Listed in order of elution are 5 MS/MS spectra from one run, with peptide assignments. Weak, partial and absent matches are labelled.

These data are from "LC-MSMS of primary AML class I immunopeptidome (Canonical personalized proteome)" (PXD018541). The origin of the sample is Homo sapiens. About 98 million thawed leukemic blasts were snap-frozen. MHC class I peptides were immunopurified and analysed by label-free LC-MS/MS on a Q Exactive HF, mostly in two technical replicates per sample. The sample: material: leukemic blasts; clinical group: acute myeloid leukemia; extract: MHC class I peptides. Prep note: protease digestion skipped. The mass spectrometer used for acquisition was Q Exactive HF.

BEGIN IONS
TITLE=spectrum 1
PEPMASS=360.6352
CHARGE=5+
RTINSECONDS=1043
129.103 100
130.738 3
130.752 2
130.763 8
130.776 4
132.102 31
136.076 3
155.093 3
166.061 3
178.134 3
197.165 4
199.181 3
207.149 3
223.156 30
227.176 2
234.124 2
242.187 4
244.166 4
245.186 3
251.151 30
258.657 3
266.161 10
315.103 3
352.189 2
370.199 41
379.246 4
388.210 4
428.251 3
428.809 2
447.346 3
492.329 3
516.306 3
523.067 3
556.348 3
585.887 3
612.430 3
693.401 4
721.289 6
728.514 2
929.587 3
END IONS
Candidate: HIHKLKADKARKKLL (confidence 99%)
Elemental formula: C82H147N27O18 | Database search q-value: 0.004
Matched peaks: 370.199 = b3-H2O; 132.102 = y1; 251.151 = b2; 223.156 = a2; 266.161 = internal HK; 242.187 = internal KL; 379.246 = b6++; 388.210 = b3; 245.186 = y2; 585.887 = y10++; 258.657 = b4++; 428.251 = internal LKAD; 492.329 = internal IHKL; 516.306 = b4; 728.514 = y6; 428.809 = y7++; 227.176 = y2-H2O

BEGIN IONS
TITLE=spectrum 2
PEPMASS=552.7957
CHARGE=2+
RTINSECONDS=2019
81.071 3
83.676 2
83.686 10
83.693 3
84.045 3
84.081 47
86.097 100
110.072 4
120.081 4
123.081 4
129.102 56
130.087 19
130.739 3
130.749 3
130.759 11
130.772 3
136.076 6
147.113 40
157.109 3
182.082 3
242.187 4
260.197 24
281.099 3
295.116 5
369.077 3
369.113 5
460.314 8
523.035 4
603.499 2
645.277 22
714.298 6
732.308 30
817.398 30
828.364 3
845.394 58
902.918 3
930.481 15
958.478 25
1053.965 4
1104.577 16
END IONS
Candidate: RMQNDSILK (confidence 90%)
Elemental formula: C45H81N15O15S | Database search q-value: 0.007
Matched peaks: 86.097 = imm. L/I; 845.394 = b7; 129.102 = y1-H2O; 84.081 = imm. K-NH3; 147.113 = y1; 732.308 = b6; 817.398 = a7; 958.478 = b8; 260.197 = y2; 645.277 = b5; 130.087 = y1-NH3; 1104.577 = precursor; 930.481 = y8-H2O; 460.314 = y4; 714.298 = b6-H2O; 242.187 = y2-H2O; 84.045 = imm. Q-NH3; 828.364 = b7-NH3

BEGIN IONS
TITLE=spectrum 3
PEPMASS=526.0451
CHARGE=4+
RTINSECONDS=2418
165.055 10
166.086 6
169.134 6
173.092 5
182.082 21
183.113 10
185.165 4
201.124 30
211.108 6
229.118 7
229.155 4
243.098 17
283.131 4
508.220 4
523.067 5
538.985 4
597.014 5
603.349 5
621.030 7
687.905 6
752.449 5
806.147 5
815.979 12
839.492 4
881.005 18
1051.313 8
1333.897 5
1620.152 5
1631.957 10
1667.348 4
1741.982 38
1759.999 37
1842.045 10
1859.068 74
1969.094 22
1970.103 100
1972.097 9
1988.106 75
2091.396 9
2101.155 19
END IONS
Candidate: (ac)-AEVEQKKKRTFRKFTY (confidence 90%)
Elemental formula: C96H153N27O26 | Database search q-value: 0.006
Matched peaks: 1970.103 = y15-H2O; 1988.106 = y15; 1859.068 = y14; 1741.982 = y13-H2O; 1759.999 = y13; 201.124 = internal EV-CO; 182.082 = y1; 2101.155 = precursor; 243.098 = b2; 815.979 = y12++; 1842.045 = y14-NH3; 229.118 = internal EV; 211.108 = internal EV-H2O; 687.905 = y10++; 283.131 = y2

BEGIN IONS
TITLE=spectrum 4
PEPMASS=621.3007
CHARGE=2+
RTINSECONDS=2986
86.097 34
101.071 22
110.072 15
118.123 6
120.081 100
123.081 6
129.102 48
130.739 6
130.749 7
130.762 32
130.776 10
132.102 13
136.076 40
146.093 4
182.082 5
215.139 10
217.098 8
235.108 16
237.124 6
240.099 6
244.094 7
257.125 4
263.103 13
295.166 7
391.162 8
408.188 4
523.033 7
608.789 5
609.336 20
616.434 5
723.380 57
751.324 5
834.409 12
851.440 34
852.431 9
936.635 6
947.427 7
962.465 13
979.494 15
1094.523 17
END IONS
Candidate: FDQQNGRTYL (confidence 99%)
Elemental formula: C54H80N16O18 | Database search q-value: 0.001
Matched peaks: 120.081 = imm. F; 723.380 = y6; 136.076 = imm. Y; 851.440 = y7; 86.097 = imm. L/I; 101.071 = imm. Q; 609.336 = y5; 1094.523 = y9; 235.108 = a2; 979.494 = y8; 962.465 = y8-NH3; 263.103 = b2; 132.102 = y1; 834.409 = y7-NH3; 391.162 = b3; 295.166 = y2; 947.427 = b8; 244.094 = internal DQ; 257.125 = internal QQ

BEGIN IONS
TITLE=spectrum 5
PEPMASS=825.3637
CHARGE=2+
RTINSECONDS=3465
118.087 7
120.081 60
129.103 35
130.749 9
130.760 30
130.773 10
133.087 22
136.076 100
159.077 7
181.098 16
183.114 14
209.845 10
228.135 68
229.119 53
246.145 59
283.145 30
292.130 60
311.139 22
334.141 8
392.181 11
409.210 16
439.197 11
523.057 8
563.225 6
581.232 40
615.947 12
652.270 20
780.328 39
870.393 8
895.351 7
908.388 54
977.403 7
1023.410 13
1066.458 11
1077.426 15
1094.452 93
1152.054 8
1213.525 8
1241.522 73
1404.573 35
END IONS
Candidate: not identified